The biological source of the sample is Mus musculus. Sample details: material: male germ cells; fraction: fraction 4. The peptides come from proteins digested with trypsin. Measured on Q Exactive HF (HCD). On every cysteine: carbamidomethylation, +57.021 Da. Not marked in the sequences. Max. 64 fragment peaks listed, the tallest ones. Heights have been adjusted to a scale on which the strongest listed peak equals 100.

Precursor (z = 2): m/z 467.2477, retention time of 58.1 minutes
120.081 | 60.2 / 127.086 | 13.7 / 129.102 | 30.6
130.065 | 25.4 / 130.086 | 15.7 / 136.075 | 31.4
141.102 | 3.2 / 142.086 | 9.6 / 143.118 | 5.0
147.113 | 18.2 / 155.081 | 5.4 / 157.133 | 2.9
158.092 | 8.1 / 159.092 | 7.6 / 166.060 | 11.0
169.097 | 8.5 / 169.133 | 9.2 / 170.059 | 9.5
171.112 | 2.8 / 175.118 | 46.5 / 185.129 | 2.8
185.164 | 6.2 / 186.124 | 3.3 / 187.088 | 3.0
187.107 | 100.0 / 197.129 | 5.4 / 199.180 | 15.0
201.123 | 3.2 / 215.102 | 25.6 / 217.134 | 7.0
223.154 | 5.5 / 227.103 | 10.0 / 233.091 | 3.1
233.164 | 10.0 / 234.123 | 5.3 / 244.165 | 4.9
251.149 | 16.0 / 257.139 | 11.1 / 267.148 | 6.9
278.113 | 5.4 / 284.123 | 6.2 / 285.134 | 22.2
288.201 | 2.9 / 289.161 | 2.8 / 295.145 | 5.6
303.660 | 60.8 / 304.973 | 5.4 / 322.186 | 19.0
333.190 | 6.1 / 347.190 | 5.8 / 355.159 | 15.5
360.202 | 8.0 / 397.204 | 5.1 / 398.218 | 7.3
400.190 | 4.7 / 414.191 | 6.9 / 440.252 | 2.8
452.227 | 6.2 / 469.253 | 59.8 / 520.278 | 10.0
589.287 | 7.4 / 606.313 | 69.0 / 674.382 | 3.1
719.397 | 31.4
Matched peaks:
120.081,imm(F)
158.092,y1-NH3
175.118,y1
187.107,a2
215.102,b2
223.154,internal IH-CO
251.149,internal IH
257.139,internal HF-CO
285.134,internal HF
295.145,y4-NH3++
303.660,y4++
322.186,y2
360.202,y5++
398.218,internal IHF
452.227,y3-NH3
469.253,y3
589.287,y4-NH3
606.313,y4
719.397,y5
Sequence: DVIHFFR
Estimated confidence: confident, 99%
Elemental formula: C45H64N12O10; Monoisotopic mass: 932.4868 Da; Error: -6.4 ppm; Bonds covered: 5 of 6; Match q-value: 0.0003; Protein match: Double-strand break repair protein MRE11 (Mre11, Q61216); Precursor neutral mass: 932.481 Da